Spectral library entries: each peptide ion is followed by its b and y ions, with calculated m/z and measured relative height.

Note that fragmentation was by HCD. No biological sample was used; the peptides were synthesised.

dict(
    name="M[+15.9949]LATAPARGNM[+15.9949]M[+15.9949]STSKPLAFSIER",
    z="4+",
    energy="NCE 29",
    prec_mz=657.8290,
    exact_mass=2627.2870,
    peak_list={
    175.119: (10, "y1"),
    261.127: (66, "b2"),
    304.162: (2, "y2"),
    332.164: (44, "b3"),
    417.246: (2, "y3"),
    433.212: (7, "b4"),
    466.764: (30, "y8++"),
    504.278: (9, "y4"),
    530.811: (5, "y9++"),
    574.327: (1, "y10++"),
    651.346: (20, "y5"),
    668.367: (5, "y12++"),
    672.339: (1, "b7"),
    709.022: (44, "y19+++"),
    722.383: (31, "y6"),
    732.702: (22, "y20+++"),
    741.885: (1, "y13++"),
    766.384: (58, "y21+++"),
    775.718: (1, "b22+++"),
    790.063: (69, "y22+++"),
    815.402: (2, "y14++"),
    827.758: (8, "y23+++"),
    828.440: (7, "b8"),
    835.467: (11, "y7"),
    932.520: (100, "y8"),
    1060.615: (2, "y9"),
    1063.030: (6, "y19++"),
    1098.549: (2, "y20++"),
    1147.647: (5, "y10"),
    1248.695: (2, "y11"),
    1335.727: (1, "y12")
}
)

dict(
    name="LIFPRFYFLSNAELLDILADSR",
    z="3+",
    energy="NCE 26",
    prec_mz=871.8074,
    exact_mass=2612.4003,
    peak_list={
    175.119: (11, "y1"),
    227.175: (24, "b2"),
    262.151: (27, "y2"),
    314.202: (3, "b5++"),
    374.244: (8, "b3"),
    377.178: (14, "y3"),
    448.215: (32, "y4"),
    471.297: (3, "b4"),
    542.803: (4, "b8++"),
    561.299: (36, "y5"),
    642.861: (4, "b10++"),
    674.383: (27, "y6"),
    699.882: (11, "b11++"),
    735.401: (48, "b12++"),
    789.410: (100, "y7"),
    799.922: (43, "b13++"),
    856.464: (24, "b14++"),
    902.494: (79, "y8"),
    913.006: (6, "b15++"),
    937.529: (13, "b7"),
    970.519: (13, "b16++"),
    1015.578: (42, "y9"),
    1084.598: (16, "b8"),
    1120.589: (13, "y19++"),
    1144.621: (33, "y10"),
    1194.123: (12, "y20++"),
    1197.682: (26, "b9"),
    1215.658: (8, "y11"),
    1284.714: (17, "b10"),
    1329.701: (9, "y12"),
    1398.757: (12, "b11"),
    1469.794: (3, "b12"),
    1598.837: (9, "b13"),
    1711.921: (4, "b14")
}
)

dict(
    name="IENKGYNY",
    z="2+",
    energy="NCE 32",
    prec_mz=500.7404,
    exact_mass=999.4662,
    peak_list={
    182.081: (100, "y1"),
    243.134: (48, "b2"),
    296.124: (11, "y2"),
    357.177: (6, "b3"),
    410.203: (7, "b7++"),
    485.272: (6, "b4"),
    542.293: (9, "b5"),
    644.304: (28, "y5"),
    705.357: (18, "b6"),
    758.347: (72, "y6"),
    819.400: (18, "b7"),
    887.389: (59, "y7")
}
)

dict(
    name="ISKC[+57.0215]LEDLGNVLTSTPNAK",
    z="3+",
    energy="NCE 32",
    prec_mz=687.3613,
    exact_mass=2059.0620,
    peak_list={
    147.113: (2, "y1"),
    201.123: (10, "b2"),
    218.150: (3, "y2"),
    329.218: (2, "b3"),
    332.193: (2, "y3"),
    423.705: (4, "b7++"),
    429.246: (56, "y4"),
    480.247: (3, "b8++"),
    489.249: (5, "b4"),
    508.758: (3, "b9++"),
    530.293: (14, "y5"),
    565.779: (18, "b10++"),
    602.333: (5, "b5"),
    615.313: (17, "b11++"),
    617.325: (35, "y6"),
    718.373: (100, "y7"),
    731.376: (6, "b6"),
    831.457: (75, "y8"),
    846.403: (13, "b7"),
    930.525: (6, "y9"),
    959.487: (8, "b8"),
    1016.508: (7, "b9"),
    1044.568: (3, "y10"),
    1101.590: (4, "y11"),
    1130.551: (21, "b10"),
    1229.620: (8, "b11")
}
)

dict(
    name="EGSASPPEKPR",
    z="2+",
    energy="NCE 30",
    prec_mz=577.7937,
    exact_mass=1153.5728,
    peak_list={
    175.119: (32, "y1"),
    187.071: (9, "b2"),
    272.172: (22, "y2"),
    274.103: (19, "b3"),
    313.685: (6, "y5++"),
    345.140: (36, "b4"),
    362.211: (86, "y6++"),
    400.267: (12, "y3"),
    405.727: (33, "y7++"),
    432.173: (20, "b5"),
    441.246: (7, "y8++"),
    484.762: (11, "y9++"),
    513.272: (19, "y10++"),
    626.362: (25, "y5"),
    723.415: (100, "y6"),
    810.447: (56, "y7"),
    881.484: (12, "y8")
}
)

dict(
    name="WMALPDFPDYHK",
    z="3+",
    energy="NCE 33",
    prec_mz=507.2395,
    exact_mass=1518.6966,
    peak_list={
    147.113: (31, "y1"),
    284.172: (21, "y2"),
    318.127: (19, "b2"),
    330.161: (43, "y5++"),
    389.164: (47, "b3"),
    403.695: (13, "y6++"),
    447.235: (29, "y3"),
    502.248: (18, "b4"),
    509.735: (56, "y8++"),
    562.262: (24, "y4"),
    566.277: (5, "y9++"),
    599.301: (4, "b5"),
    659.315: (100, "y5"),
    714.328: (4, "b6"),
    806.383: (25, "y6"),
    921.410: (14, "y7"),
    1018.463: (35, "y8")
}
)

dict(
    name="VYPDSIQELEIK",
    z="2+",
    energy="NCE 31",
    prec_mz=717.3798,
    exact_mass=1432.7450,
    peak_list={
    147.113: (9, "y1"),
    260.197: (15, "y2"),
    263.139: (13, "b2"),
    389.239: (5, "y3"),
    502.324: (8, "y4"),
    586.314: (100, "y10++"),
    631.366: (9, "y5"),
    667.846: (8, "y11++"),
    759.425: (17, "y6"),
    872.509: (6, "y7"),
    959.541: (22, "y8"),
    1074.568: (19, "y9"),
    1171.620: (41, "y10")
}
)

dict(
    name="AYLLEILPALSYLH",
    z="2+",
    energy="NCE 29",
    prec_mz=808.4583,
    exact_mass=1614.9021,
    peak_list={
    156.077: (18, "y1"),
    235.108: (71, "b2"),
    269.161: (12, "y2"),
    348.192: (70, "b3"),
    400.719: (2, "y7++"),
    432.224: (12, "y3"),
    461.276: (16, "b4"),
    519.256: (19, "y4"),
    590.318: (33, "b5"),
    632.340: (10, "y5"),
    703.403: (23, "b6"),
    800.430: (100, "y7"),
    816.487: (3, "b7"),
    913.514: (36, "y8"),
    1026.598: (23, "y9"),
    1155.641: (24, "y10"),
    1268.725: (15, "y11"),
    1381.809: (3, "y12")
}
)

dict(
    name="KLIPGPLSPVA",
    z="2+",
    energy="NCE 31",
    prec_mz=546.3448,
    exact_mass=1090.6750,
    peak_list={
    189.123: (4, "y2"),
    242.186: (7, "b2"),
    286.176: (55, "y3"),
    303.702: (7, "b6++"),
    355.270: (94, "b3"),
    373.208: (13, "y4"),
    403.760: (8, "b8++"),
    509.345: (19, "b5"),
    583.345: (4, "y6"),
    640.366: (4, "y7"),
    719.481: (16, "b7"),
    737.419: (69, "y8"),
    806.513: (100, "b8"),
    1002.635: (10, "b10")
}
)

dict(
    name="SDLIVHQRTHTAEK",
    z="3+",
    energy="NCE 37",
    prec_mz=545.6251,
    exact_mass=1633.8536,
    peak_list={
    147.113: (68, "y1"),
    203.066: (60, "b2"),
    276.155: (26, "y2"),
    316.150: (76, "b3"),
    347.193: (26, "y3"),
    421.728: (13, "y7++"),
    429.234: (17, "b4"),
    448.240: (32, "y4"),
    485.757: (21, "y8++"),
    554.286: (97, "y9++"),
    585.299: (12, "y5"),
    603.821: (100, "y10++"),
    660.363: (62, "y11++"),
    686.347: (13, "y6"),
    716.905: (39, "y12++"),
    774.418: (17, "y13++"),
    970.506: (34, "y8"),
    1107.565: (20, "y9")
}
)

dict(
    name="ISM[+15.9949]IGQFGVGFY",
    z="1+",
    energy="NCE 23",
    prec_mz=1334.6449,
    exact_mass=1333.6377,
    peak_list={
    348.159: (3, "b3"),
    461.243: (3, "b4"),
    518.264: (2, "b5"),
    542.261: (2, "y5"),
    646.323: (20, "b6"),
    689.329: (22, "y6"),
    793.391: (47, "b7"),
    817.388: (9, "y7"),
    850.413: (19, "b8"),
    874.409: (20, "y8"),
    949.481: (100, "b9"),
    987.493: (13, "y9"),
    1006.503: (24, "b10"),
    1134.529: (7, "y10"),
    1153.571: (54, "b11"),
    1221.561: (2, "y11")
}
)

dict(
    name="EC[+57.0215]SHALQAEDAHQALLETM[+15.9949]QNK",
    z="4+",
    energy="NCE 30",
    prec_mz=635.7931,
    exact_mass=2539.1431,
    peak_list={
    147.113: (7, "y1"),
    261.156: (8, "y2"),
    290.081: (2, "b2"),
    319.152: (9, "y5++"),
    349.650: (3, "b6++"),
    389.214: (7, "y3"),
    413.679: (3, "b7++"),
    493.209: (7, "b13+++"),
    514.171: (2, "b4"),
    516.888: (6, "b14+++"),
    536.250: (16, "y4"),
    585.209: (13, "b5"),
    637.297: (50, "y5"),
    664.835: (8, "y11++"),
    675.281: (6, "b12++"),
    698.293: (9, "b6"),
    700.354: (7, "y12++"),
    739.310: (12, "b13++"),
    766.340: (100, "y6"),
    774.828: (45, "b14++"),
    804.374: (6, "y21+++"),
    831.370: (38, "b15++"),
    857.907: (22, "y15++"),
    879.424: (41, "y7"),
    887.912: (10, "b16++"),
    897.388: (3, "b8"),
    952.434: (2, "b17++"),
    992.508: (5, "y8"),
    1063.545: (8, "y9"),
    1191.604: (3, "y10"),
    1212.495: (2, "b11")
}
)

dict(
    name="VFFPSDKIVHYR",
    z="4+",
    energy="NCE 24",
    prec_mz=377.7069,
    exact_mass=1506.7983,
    peak_list={
    175.119: (2, "y1"),
    238.124: (2, "y3++"),
    247.144: (3, "b2"),
    287.658: (1, "y4++"),
    338.182: (4, "y2"),
    372.205: (52, "y9+++"),
    408.248: (4, "y6++"),
    421.228: (15, "y10+++"),
    465.761: (4, "y7++"),
    475.241: (9, "y3"),
    509.277: (21, "y8++"),
    557.804: (100, "y9++"),
    574.310: (14, "y4"),
    631.338: (4, "y10++"),
    687.394: (8, "y5"),
    815.489: (3, "y6"),
    930.516: (2, "y7"),
    1017.548: (3, "y8")
}
)

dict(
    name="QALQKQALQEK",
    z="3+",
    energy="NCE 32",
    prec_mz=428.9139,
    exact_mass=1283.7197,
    peak_list={
    147.113: (50, "y1"),
    200.103: (14, "b2"),
    259.153: (7, "y4++"),
    276.155: (44, "y2"),
    313.187: (43, "b3"),
    349.203: (2, "b6++"),
    358.701: (2, "y6++"),
    404.214: (38, "y3"),
    422.748: (21, "y7++"),
    486.777: (7, "y8++"),
    517.298: (69, "y4"),
    543.319: (10, "y9++"),
    569.341: (31, "b5"),
    569.814: (2, "b10++"),
    578.838: (8, "y10++"),
    588.335: (100, "y5"),
    697.399: (2, "b6"),
    716.394: (36, "y6"),
    844.489: (20, "y7"),
    972.547: (3, "y8")
}
)